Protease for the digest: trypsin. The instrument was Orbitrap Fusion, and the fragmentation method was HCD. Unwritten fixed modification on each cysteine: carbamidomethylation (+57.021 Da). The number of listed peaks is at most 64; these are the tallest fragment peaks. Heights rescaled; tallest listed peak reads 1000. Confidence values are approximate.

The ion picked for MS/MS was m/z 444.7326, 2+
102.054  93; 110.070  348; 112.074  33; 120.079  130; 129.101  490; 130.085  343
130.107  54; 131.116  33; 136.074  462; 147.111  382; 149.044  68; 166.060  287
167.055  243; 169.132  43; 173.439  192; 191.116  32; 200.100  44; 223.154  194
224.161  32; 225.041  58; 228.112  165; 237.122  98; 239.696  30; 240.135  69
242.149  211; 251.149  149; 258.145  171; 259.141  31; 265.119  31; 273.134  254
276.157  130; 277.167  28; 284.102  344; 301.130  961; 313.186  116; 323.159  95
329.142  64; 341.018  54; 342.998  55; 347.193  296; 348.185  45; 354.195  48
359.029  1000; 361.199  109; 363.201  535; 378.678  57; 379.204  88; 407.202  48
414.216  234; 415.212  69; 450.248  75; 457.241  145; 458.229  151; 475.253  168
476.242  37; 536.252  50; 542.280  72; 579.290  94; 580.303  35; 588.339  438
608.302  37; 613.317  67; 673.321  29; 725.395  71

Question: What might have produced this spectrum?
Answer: YHIQAEK
ID confidence: 0.99
Other candidates: none in contention

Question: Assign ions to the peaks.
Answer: 110.070 [imm. H], 130.085 [y1-NH3], 136.074 [imm. Y], 147.111 [y1], 223.154 [internal HI-CO], 242.149 [internal IQ], 251.149 [internal HI], 258.145 [y2-H2O], 273.134 [a2], 276.157 [y2], 301.130 [b2], 313.186 [internal IQA], 347.193 [y3], 354.195 [y6-H2O²⁺], 363.201 [y6²⁺], 414.216 [b3], 450.248 [internal HIQA], 457.241 [y4-H2O], 458.229 [y4-NH3], 475.253 [y4], 542.280 [b4], 588.339 [y5], 613.317 [b5], 725.395 [y6]

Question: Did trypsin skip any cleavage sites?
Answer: No missed cleavages.

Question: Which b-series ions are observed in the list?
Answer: b2, b3, b4 and b5.